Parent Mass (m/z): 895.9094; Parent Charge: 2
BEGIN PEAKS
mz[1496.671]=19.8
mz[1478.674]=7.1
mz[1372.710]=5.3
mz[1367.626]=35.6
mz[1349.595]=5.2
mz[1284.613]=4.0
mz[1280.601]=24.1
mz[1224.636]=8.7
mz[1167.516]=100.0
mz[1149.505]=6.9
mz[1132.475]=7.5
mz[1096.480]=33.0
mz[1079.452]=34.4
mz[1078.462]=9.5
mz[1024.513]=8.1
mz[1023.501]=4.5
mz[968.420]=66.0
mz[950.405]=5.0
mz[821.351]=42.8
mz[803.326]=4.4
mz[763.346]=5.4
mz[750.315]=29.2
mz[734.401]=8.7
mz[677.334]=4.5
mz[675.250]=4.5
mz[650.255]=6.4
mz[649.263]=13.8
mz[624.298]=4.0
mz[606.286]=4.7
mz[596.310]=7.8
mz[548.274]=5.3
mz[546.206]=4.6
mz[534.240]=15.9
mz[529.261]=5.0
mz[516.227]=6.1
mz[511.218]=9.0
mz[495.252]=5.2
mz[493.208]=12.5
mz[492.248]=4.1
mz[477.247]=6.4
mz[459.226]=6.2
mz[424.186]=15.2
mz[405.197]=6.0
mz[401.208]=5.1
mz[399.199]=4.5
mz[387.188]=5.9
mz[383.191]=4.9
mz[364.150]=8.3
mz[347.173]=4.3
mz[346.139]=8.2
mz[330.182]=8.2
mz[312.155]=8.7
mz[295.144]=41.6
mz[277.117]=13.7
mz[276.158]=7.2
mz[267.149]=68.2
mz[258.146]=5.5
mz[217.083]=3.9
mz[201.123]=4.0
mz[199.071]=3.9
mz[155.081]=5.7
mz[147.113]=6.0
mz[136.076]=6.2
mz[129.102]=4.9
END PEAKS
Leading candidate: FFESLAQFATDEEEK - secure
PTMs: none
Chemical formula: C81H115N17O29
Calculated mass: 1789.8047 Da
Mass error: -0.2 ppm
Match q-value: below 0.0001
From protein: assimilatory sulfite reductase (NADPH) (SMACR_00661, A0A8S8ZWQ2)
Neutral mass: 1789.804 Da
Order not fixed by the main ion series: none
Peak identities:
129.102: y1-H2O+
147.113: y1+
199.071: internal ES-H2O
201.123: internal SL
217.083: internal ES
258.146: y2-H2O+
267.149: a2+
276.158: y2+
277.117: internal FE
295.144: b2+
346.139: internal FES-H2O
347.173: internal AQF
364.150: internal FES
387.188: y3-H2O+
405.197: y3+
424.186: b3+
493.208: b4-H2O+
511.218: b4+
516.227: y4-H2O+
534.240: y4+
596.310: a5+
606.286: b5-H2O+
624.298: b5+
649.263: y5+
677.334: b6-H2O+
750.315: y6+
821.351: y7+
950.405: y8-H2O+
968.420: y8+
1023.501: b9-H2O+
1078.462: y9-H2O+
1079.452: y9-NH3+
1096.480: y9+
1149.505: y10-H2O+
1167.516: y10+
1280.601: y11+
1367.626: y12+
1478.674: y13-H2O+
1496.671: y13+

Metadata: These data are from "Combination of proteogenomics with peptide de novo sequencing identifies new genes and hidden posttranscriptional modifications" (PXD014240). The sample originates from Sordaria macrospora. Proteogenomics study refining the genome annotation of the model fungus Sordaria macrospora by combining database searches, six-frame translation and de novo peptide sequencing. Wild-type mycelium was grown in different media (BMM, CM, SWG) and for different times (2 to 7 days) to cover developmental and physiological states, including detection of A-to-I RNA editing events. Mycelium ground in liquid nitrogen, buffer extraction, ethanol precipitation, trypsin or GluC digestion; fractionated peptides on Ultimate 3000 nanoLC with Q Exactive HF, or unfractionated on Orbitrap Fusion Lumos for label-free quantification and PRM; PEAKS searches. Sample details: strain: R19027 (wild type); genotype: wild type; genome: PRJNA391581; material: mycelium; time: 7 days; medium: BMM liquid medium; method: trypsin digestion, pH 8. Proteins were proteolysed with trypsin.